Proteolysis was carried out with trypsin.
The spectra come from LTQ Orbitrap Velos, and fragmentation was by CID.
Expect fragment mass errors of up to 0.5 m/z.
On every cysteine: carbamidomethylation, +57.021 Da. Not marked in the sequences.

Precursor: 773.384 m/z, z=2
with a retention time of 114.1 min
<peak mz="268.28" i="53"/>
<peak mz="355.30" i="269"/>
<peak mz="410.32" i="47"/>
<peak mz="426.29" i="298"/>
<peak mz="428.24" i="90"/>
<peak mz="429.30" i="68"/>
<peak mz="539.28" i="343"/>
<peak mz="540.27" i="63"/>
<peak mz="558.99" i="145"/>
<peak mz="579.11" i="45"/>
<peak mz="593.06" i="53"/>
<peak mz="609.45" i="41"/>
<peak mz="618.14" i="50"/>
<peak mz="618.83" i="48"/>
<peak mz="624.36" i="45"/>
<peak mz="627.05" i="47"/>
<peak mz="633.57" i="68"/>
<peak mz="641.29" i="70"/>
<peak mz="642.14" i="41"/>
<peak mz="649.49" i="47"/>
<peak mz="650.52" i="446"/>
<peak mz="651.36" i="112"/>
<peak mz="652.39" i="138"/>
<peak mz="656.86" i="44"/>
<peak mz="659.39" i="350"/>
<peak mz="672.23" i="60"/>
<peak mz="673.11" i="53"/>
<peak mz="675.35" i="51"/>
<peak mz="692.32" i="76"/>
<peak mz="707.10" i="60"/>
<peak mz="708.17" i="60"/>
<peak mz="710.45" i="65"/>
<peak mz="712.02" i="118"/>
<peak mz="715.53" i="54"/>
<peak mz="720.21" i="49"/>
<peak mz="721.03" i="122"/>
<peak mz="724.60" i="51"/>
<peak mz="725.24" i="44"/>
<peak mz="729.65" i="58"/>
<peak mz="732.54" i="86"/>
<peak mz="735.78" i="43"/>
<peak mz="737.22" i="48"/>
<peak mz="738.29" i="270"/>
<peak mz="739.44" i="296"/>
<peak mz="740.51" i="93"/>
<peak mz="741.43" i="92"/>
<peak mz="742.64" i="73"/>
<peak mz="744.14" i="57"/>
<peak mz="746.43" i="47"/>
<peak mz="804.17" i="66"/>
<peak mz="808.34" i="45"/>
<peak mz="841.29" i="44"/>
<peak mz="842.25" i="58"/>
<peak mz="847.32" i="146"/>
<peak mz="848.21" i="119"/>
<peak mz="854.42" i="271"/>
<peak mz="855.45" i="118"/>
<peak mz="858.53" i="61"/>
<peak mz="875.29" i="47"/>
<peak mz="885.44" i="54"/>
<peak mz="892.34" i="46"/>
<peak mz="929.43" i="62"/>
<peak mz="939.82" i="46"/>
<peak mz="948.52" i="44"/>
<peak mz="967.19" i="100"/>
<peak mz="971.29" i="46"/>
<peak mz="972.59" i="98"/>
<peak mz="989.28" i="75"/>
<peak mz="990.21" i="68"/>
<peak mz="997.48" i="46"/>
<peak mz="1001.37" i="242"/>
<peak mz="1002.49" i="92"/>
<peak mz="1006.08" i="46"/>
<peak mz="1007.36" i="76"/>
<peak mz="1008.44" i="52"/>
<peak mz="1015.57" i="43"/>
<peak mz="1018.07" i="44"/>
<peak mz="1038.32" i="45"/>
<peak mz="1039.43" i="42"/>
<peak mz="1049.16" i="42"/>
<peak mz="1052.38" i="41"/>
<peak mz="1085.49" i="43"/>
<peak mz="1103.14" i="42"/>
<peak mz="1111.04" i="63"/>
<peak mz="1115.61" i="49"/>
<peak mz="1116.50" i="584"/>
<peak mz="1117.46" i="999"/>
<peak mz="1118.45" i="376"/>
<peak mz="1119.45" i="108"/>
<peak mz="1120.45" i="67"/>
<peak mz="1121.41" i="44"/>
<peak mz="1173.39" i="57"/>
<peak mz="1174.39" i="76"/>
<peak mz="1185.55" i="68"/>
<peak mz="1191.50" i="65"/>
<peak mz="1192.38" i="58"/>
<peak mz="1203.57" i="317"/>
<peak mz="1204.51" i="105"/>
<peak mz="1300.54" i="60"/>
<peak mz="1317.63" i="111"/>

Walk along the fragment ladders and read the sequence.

For the precursor at m/z 773.384 in charge state 2+, the neutral mass is 1544.753 Da.

y ladder (C-terminus first), start = water + proton (19.018):
y? 268.28: +249.26 = a gap, left open
y? 355.30: +87.02 = S
y? 426.29: +70.99 = A
y? 539.28: +112.99 = L/I
y? 652.39: +113.11 = L/I
y? 739.44: +87.05 = S
y? 854.42: +114.98 = D
y? 1001.37: +146.95 = maybe F, or M(+15.99)
y? 1116.50: +115.13 = D
y? 1203.57: +87.07 = S
y? 1317.63: +114.06 = N
Remainder from the last y ion to MH+: 228.13 = a gap that could be D + L/I, or E + V, or M + P, or N + N

b series, read from the N-terminus, starting from a proton (1.007):
b? 692.32: +691.31 = a gap, left open
b? 1007.36: +315.04 = a gap that could be E + W
b? 1120.45: +113.09 = L/I
b? 1191.50: +71.05 = A
From the end of the b ladder to the whole peptide (MH+, less water): 336.25 = a gap, left open

These steps get as far as [228.13 Da]NSD[146.95 Da]DSLLAS[249.26 Da], leaving the gaps open. Mass does not tell L from I, so L stands for either.

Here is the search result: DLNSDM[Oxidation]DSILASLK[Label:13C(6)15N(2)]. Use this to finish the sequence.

228.13 = DL (calculated 228.111)
146.95 = M[Oxidation] (calculated 147.035)
249.26 = LK[Label:13C(6)15N(2)] (calculated 249.193)
Calculated mass 1544.748 Da; observed 1544.753 Da.

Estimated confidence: 0.99
Annotation: 1116.50 (y10), 650.52 (y12-H2O++), 659.39 (y12++), 539.28 (y5), 1203.57 (y11), 426.29 (y4), 739.44 (y7), 854.42 (y8), 355.30 (y3), 1001.37 (y9), 558.99 (y10++), 652.39 (y6), 855.45 (y8 isotope), 1317.63 (y12), 1204.51 (y11 isotope), 740.51 (y7 isotope), 1002.49 (y9 isotope), 428.24 (y8++), 692.32 (b6), 1007.36 (b9), 1174.39 (b11-NH3), 989.28 (b9-H2O), 1185.55 (y11-H2O), 1120.45 (b10), 1191.50 (b11), 540.27 (y5 isotope), 1300.54 (y12-NH3), 1192.38 (b11 isotope), 1173.39 (b11-H2O), 268.28 (y2), 1008.44 (b9 isotope), 1121.41 (b10 isotope)